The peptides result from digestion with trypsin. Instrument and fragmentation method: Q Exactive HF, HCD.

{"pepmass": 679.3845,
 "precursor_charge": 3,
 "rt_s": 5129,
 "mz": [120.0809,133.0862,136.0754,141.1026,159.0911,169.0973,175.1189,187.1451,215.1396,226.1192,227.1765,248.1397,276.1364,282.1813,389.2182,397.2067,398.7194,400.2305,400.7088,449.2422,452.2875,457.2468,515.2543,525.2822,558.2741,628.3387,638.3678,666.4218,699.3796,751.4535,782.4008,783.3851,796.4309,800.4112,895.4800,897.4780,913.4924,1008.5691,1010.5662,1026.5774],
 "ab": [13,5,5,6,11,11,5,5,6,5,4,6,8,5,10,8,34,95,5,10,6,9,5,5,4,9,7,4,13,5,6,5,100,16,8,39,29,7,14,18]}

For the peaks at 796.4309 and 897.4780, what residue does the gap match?
The step is 101.0471; threonine (T) has residue mass 101.0477 and matches it.

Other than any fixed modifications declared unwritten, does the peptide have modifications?
No modification to report.

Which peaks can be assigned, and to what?
796.43 y8+ | 400.23 y4+ | 897.48 y9+ | 398.72 y8++ | 913.49 b8+ | 1026.58 b9+ | 800.41 b7+ | 1010.57 y10+ | 699.38 y7+ | 120.08 F immonium | 169.10 internal-PA | 159.09 W immonium | 449.24 y9++ | 389.22 b3+ | 628.34 y6+ | 276.14 b2+ | 895.48 b8-H2O+ | 397.21 internal-PALD | 1008.57 b9-H2O+ | 248.14 a2+ | 215.14 internal-IT | 141.10 internal-PA-CO | 782.40 b7-H2O+ | 282.18 internal-PAL | 187.15 internal-IT-CO | 175.12 y1+ | 783.39 b7-NH3+ | 515.25 y5+ | 226.12 internal-GPA | 227.18 internal-LL | 558.27 b4-NH3+

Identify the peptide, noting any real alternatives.
QFLWGPALLITPALDPGAR
Est. probability: 99%
Lower-ranked matches: none

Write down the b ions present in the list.
b2, b3, b7, b8 and b9.